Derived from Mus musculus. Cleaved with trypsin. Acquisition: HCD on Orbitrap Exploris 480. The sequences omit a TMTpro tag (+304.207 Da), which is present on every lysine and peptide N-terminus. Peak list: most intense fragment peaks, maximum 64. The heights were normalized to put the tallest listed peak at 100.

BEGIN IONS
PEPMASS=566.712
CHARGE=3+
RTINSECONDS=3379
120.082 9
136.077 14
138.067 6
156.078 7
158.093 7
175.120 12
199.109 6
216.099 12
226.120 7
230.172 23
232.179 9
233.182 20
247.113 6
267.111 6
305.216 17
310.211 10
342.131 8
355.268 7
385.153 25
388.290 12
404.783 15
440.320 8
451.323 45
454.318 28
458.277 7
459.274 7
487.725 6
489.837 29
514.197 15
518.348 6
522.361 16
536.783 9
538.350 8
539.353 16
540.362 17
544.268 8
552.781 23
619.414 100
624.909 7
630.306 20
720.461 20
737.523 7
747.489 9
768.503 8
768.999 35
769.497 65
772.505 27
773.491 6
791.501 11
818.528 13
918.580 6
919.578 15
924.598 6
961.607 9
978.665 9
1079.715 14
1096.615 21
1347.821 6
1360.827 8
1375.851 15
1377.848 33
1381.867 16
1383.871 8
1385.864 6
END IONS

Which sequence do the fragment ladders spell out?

In neutral form, the 3+ precursor at m/z 566.712 has a mass of 1697.114 Da.

In the y series, reading runs from the C-terminus and begins at water plus a proton (19.018):
y1 451.323: +432.305 = K(+304.21)
y2 522.361: +71.038 = A
y3 619.414: +97.053 = P
y4 720.461: +101.047 = T
y5 791.501: +71.040 = A
y7 961.607: +170.106 = a gap, perhaps A + V, or G + L/I
Interval from the last y ion to the full peptide (MH+): 736.51 = K(+304.21) with the terminal +304.21

Stepping through the b ions from the N-terminus, beginning from a proton (1.007):
b1 737.523: +736.516 = K(+304.21) with the terminal +304.21
b ion 978.665: +241.142 = a gap, perhaps L/I + Q
b ion 1079.715: +101.050 = T
Remainder from the last b ion to MH+ minus water: 600.40 = an unassigned stretch

These steps get as far as K{170.106}ATPAK, leaving the gaps open.

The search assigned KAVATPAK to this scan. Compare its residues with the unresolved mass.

170.106 = AV (calculated 170.106)
Peptide mass: 1697.102 Da (calculated).

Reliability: 0.99
Peak identities: 305.22: cleaved tag | 310.21: y3++ | 404.78: b2++ | 451.32: y1+ | 454.32: b3++ | 489.84: b4++ | 522.36: y2+ | 540.36: b5++ | 619.41: y3+ | 720.46: y4+ | 737.52: b1+ | 773.49: y5-H2O+ | 791.50: y5+ | 961.61: y7+ | 978.67: b4+ | 1079.72: b5+